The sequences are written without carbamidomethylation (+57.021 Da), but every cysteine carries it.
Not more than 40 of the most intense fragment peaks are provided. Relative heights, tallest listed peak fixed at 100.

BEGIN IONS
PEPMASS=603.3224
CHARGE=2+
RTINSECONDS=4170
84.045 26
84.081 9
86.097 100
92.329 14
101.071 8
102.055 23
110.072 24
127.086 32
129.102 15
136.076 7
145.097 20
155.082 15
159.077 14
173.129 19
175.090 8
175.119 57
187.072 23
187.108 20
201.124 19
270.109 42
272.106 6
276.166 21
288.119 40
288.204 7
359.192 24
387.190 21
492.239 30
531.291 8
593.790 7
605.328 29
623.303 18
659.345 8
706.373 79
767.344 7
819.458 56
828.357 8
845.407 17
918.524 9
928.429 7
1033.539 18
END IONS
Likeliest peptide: ATDVLTITTDR (confident)
PTMs: none
Chemical formula: C50H88N14O20
Calculated monoisotopic mass: 1204.6299 Da
Backbone bonds with an ion: 6 of 10
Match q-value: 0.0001
From protein: Small ribosomal subunit protein mS35 (Mrps35, Q8BJZ4)
Location: 198-208
Measured neutral mass: 1204.630 Da
Order not fixed by the main ion series: A1-D3, T8-D10
Fragment ions:
- y1+ +R, 175.12
- y4+ +TTD, 492.24
- y5+ +I, 605.33
- y6+ +T, 706.37
- y7+ +L, 819.46
- y8+ +V, 918.52
- b3+ +ATD, 288.12
- b4+ +V, 387.19
- b2-H2O+, 155.08
- b3-H2O+, 270.11
- a2+, 145.10
- a4+, 359.19
- imm(L/I), 86.10

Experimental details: Species sampled: Mus musculus. Sample conditions: strain: 4T1; tumor type: breast cancer; extract: membrane-enriched fraction. Proteins were cut into peptides with trypsin. The mass spectrometer used was Q Exactive, with HCD as the fragmentation method.